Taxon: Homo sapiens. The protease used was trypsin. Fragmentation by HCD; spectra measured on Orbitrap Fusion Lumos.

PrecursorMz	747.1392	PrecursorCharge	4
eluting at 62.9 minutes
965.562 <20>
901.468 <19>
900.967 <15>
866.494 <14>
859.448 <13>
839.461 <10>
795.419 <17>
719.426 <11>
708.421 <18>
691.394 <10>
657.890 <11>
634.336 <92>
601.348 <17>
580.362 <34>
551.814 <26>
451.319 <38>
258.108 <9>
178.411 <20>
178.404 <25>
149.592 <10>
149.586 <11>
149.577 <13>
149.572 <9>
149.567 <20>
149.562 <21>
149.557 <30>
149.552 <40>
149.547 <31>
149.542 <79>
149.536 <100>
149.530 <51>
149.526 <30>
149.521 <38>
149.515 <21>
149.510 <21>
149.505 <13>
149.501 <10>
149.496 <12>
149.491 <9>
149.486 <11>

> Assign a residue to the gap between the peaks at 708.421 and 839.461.
Gap: 131.040 | Match: methionine (M) | Residue mass: 131.040

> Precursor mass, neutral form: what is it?
2984.528 Da, where the mass equals 4 times (m/z − 1.00728).

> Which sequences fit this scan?
(tmtpro)-LLGYDVHVLC(cam)DQTAQEMQEK(tmtpro)
Conf.: 0.99

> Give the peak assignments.
451.319 (y(1)), 551.814 (b(7) 2+), 580.362 (y(2)), 601.348 (b(8) 2+), 657.890 (b(9) 2+), 691.394 (y(3)-NH3), 708.421 (y(3)), 795.419 (b(11) 2+), 839.461 (y(4)), 859.448 (b(12) 2+), 866.494 (b(5)), 900.967 (b(13)-H2O 2+), 901.468 (b(13)-H2O 2+ 13C), 965.562 (b(6))

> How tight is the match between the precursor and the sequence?
Against the calculated m/z of 747.1381, the error is +1.5 ppm.